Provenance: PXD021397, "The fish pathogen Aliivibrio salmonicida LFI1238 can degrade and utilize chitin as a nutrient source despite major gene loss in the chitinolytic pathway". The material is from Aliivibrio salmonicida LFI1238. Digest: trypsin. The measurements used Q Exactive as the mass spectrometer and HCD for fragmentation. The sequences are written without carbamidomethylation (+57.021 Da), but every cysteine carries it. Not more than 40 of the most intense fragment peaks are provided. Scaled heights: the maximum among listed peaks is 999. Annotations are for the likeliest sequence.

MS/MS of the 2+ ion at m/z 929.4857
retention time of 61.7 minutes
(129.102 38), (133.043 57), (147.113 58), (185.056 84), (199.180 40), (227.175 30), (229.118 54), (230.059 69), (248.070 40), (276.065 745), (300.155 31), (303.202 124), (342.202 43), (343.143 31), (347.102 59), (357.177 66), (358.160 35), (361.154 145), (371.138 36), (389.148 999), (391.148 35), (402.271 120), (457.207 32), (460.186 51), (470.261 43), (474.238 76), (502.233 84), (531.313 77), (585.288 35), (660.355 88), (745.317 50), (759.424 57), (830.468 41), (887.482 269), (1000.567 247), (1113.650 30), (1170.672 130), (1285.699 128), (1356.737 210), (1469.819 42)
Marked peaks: 147.11 = y1; 303.20 = y3; 402.27 = y4; 531.31 = y5; 660.36 = y6; 759.42 = y7; 830.47 = y8; 887.48 = y9; 1000.57 = y10; 1113.65 = y11; 1170.67 = y12; 1285.70 = y13; 1356.74 = y14; 1469.82 = y15; 276.07 = b2; 389.15 = b3; 502.23 = b4; 745.32 = b7; 129.10 = y1-H2O; 371.14 = b3-H2O; 133.04 = a1; 248.07 = a2; 361.15 = a3; 474.24 = a4; 199.18 = int(LI-CO); 227.18 = int(LI); 229.12 = int(DL); 300.16 = int(IAD); 342.20 = int(DLI); 357.18 = int(IADG); 358.16 = int(VEE)
Assignment: CDLIADGIIGAVEEVGVK
Match probability: 99%
Mods: only the fixed ones
Monoisotopic mass: 1856.9554 Da
Error: +0.8 ppm
Matched intensity: 91%
Backbone bonds with an ion: 15 of 17
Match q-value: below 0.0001
Protein: Succinate--CoA ligase [ADP-forming] subunit beta (sucC, B6EHV6)
Taxon: Aliivibrio salmonicida